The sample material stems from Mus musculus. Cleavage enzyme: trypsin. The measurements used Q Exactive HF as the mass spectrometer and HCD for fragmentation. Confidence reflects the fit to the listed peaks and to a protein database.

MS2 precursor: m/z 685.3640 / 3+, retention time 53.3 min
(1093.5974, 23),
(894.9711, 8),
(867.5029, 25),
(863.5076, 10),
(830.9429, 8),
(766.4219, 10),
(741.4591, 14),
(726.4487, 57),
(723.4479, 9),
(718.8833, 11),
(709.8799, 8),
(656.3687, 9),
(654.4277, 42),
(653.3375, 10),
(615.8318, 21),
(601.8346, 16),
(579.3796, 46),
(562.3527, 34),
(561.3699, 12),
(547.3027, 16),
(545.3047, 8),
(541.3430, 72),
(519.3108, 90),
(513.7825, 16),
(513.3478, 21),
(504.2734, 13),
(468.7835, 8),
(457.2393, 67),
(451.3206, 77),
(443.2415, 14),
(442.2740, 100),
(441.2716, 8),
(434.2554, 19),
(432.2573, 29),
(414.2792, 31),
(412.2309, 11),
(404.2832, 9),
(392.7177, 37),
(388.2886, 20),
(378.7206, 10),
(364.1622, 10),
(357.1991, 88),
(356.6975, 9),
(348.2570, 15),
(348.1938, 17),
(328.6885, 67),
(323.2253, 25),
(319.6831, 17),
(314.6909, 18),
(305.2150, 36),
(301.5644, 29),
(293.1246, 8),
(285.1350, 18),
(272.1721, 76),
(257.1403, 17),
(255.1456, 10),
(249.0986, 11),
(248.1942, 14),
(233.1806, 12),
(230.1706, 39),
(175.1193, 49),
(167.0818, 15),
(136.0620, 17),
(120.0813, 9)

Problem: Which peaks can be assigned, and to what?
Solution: y1 at 451.3206, y2 at 579.3796, y3 at 726.4487, y4 at 863.5076, y4 2+ at 432.2573, y6 2+ at 545.3047, b1 at 442.2740, b2 at 541.3430, b3 at 654.4277, b4 at 741.4591, y2-H2O at 561.3699, y2-NH3 at 562.3527, b4-H2O at 723.4479, b6-H3PO4 at 867.5029, b6-H3PO4 2+ at 434.2554, b8-H3PO4 at 1093.5974, b8-H3PO4 2+ at 547.3027, b9-H3PO4 2+ at 615.8318, a1 at 414.2792, a2 at 513.3478, int PEH at 364.1622, immonium F at 120.0813, cleaved tag at 305.2150

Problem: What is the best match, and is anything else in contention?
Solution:
#1 [TMTpro]-HVLSGS[Phospho]PEHFQK[TMTpro] (0.95)

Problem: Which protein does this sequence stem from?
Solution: Coiled-coil domain-containing protein 85A (Ccdc85a, Q5SP85), residues 303 to 314.